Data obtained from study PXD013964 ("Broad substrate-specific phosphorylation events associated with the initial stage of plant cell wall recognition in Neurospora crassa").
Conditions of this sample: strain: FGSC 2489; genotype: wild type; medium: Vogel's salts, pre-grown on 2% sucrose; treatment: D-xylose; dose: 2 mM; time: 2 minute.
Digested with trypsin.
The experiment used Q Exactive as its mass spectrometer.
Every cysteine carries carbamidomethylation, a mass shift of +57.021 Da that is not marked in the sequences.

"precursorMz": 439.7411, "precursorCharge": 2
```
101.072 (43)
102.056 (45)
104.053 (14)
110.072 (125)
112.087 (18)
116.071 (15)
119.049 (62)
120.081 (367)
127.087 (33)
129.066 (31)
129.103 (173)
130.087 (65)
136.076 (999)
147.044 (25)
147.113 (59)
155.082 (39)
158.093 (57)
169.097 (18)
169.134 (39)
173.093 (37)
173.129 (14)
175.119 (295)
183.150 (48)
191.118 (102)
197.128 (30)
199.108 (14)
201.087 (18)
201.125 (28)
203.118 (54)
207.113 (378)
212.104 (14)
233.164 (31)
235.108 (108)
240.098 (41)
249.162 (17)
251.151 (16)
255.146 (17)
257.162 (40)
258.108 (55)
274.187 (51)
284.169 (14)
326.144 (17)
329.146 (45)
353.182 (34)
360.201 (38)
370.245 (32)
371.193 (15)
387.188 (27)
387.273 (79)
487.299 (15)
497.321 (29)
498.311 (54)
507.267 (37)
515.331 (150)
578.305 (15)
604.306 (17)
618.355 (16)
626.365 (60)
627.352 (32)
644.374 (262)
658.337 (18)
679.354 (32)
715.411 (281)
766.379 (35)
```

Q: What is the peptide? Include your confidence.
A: YAEQLVR (confidence 99%)

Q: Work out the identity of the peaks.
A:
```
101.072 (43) imm. Q
102.056 (45) imm. E
104.053 (14) ?
110.072 (125) ?
112.087 (18) imm. R-NH3
116.071 (15) ?
119.049 (62) ?
120.081 (367) ?
127.087 (33) ?
129.066 (31) ?
129.103 (173) ?
130.087 (65) ?
136.076 (999) imm. Y
147.044 (25) ?
147.113 (59) ?
155.082 (39) ?
158.093 (57) y1-NH3
169.097 (18) ?
169.134 (39) ?
173.093 (37) int AE-CO
173.129 (14) ?
175.119 (295) y1
183.150 (48) ?
191.118 (102) ?
197.128 (30) ?
199.108 (14) ?
201.087 (18) int AE
201.125 (28) ?
203.118 (54) ?
207.113 (378) a2
212.104 (14) ?
233.164 (31) ?
235.108 (108) b2
240.098 (41) int EQ-H2O
249.162 (17) ?
251.151 (16) ?
255.146 (17) ?
257.162 (40) y2-NH3
258.108 (55) int EQ
274.187 (51) y2
284.169 (14) ?
326.144 (17) ?
329.146 (45) int AEQ
353.182 (34) int EQL-H2O
360.201 (38) ?
370.245 (32) y3-NH3
371.193 (15) int EQL
387.188 (27) ?
387.273 (79) y3
487.299 (15) ?
497.321 (29) y4-H2O
498.311 (54) ?
507.267 (37) ?
515.331 (150) y4
578.305 (15) ?
604.306 (17) ?
618.355 (16) ?
626.365 (60) y5-H2O
627.352 (32) y5-NH3
644.374 (262) y5
658.337 (18) ?
679.354 (32) ?
715.411 (281) y6
766.379 (35) ?
```

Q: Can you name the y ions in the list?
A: y1, y2, y3, y4, y5 and y6.

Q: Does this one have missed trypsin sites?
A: Missed sites: 0.

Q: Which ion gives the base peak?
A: That peak, m/z 136.076, is imm. Y: the immonium ion of tyrosine.